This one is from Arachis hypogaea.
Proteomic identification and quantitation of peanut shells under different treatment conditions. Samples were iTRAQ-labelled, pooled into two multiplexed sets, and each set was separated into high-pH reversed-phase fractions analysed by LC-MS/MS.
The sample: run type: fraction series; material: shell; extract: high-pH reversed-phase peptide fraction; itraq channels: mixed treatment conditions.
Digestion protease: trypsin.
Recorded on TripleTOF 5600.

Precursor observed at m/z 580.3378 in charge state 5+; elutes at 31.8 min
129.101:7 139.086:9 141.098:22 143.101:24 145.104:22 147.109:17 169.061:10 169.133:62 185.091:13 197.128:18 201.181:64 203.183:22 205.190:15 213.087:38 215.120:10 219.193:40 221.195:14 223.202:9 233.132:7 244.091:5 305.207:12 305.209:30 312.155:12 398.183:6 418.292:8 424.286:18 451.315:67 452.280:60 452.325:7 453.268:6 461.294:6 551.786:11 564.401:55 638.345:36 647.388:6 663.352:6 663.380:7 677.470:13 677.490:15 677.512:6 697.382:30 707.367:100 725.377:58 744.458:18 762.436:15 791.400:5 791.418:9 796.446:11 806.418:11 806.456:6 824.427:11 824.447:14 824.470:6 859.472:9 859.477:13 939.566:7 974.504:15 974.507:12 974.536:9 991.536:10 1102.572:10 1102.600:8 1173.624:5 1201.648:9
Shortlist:
1. [iTRAQ8plex]-FEGSVPVPDVK[iTRAQ8plex]DDQVLIK[iTRAQ8plex], 90%
Mods: an iTRAQ 8-plex tag on the N-terminus, an iTRAQ 8-plex tag on K11 and an iTRAQ 8-plex tag on K18
Formula: C111[13C]21H217N30[15N]3O38
Theoretical neutral mass: 2896.6678 Da
Bond coverage: 8 of 17
From protein: Enoyl reductase (ER) domain-containing protein (Ahy_B06g085054, A0A444YTE4)
Location: 26-43
Observed mass: 2896.653 Da
Order not shown by the fragments: E2-G3, P6-V7, P8-V15
Fragment ions: VPD internal (312.155) | a1 (424.286) | y1 (451.315) | b1 (452.280) | y2 (564.401) | b3 (638.345) | y3 (677.490) | a4 (697.382) | b4-H2O (707.367) | b4 (725.377) | PDVK[iTRAQ8plex] internal (744.458) | K[iTRAQ8plex]DDQ internal (791.418) | a5 (796.446) | b5 (824.447) | PDVK[iTRAQ8plex]D internal (859.477) | y11(2+) (939.566) | PDVK[iTRAQ8plex]DD internal (974.507) | b15-NH3(2+) (1102.600)